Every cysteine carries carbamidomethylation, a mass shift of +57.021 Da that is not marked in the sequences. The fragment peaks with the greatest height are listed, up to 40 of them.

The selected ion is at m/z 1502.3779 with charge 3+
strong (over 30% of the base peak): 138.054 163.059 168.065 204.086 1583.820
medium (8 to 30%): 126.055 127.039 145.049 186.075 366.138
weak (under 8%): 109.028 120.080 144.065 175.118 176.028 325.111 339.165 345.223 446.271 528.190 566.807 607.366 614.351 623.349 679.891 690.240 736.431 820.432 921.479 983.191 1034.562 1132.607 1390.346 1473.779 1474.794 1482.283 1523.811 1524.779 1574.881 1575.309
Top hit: no peptide assigned
Precursor neutral mass: 4504.112 Da

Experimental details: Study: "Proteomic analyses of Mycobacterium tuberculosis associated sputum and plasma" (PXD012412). Species listed for the study: Mycobacterium tuberculosis and Homo sapiens. Conditions of this sample: extract: FASP tryptic digest. The protease here was trypsin. Instrument: Q Exactive; fragmentation: HCD.